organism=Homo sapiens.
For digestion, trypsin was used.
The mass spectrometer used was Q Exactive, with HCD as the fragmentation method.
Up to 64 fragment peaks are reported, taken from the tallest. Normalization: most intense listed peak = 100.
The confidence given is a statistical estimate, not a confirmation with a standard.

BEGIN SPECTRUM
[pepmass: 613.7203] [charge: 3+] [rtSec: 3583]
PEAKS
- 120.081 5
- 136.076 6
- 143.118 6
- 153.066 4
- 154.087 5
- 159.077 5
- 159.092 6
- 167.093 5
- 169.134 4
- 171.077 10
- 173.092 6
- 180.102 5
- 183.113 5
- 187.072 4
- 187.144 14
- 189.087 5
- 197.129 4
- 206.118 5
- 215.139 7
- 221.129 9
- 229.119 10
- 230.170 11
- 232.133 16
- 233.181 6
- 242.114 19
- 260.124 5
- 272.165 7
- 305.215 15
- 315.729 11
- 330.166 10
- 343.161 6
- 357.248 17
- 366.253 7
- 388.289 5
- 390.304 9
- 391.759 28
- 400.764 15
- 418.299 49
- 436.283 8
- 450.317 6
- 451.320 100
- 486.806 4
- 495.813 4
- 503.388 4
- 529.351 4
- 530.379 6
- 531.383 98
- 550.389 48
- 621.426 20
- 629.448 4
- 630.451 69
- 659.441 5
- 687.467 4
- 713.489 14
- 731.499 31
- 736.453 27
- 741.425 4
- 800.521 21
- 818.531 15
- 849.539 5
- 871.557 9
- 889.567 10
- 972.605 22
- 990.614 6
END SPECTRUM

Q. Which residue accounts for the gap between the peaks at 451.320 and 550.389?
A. Gap of 99.069 observed, consistent with residue mass 99.068 for valine (V).

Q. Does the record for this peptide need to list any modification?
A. Yes, namely a TMTpro tag on the N-terminus and a TMTpro tag on K12.

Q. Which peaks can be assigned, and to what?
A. 159.077: int(SA), 171.077: int(TS-H2O), 173.092: int(AT), 187.072: int(DA), 187.144: int(TL-CO), 189.087: int(TS), 197.129: int(TL-H2O), 215.139: int(TL), 229.119: int(LD), 242.114: int(TSA-H2O), 260.124: int(TSA), 305.215: cleaved tag, 330.166: int(TLD), 390.304: a1, 418.299: b1, 451.320: y1, 503.388: a2, 531.383: b2, 550.389: y2, 621.426: y3, 630.451: b3, 713.489: b4-H2O, 731.499: b4, 736.453: y4, 800.521: b5-H2O, 818.531: b5, 849.539: y5, 871.557: b6-H2O, 889.567: b6, 972.605: b7-H2O, 990.614: b7

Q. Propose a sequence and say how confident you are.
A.
1) (tmtpro)-LIVTSATLDAVK(tmtpro) [0.99]

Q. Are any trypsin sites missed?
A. Missed sites: 0.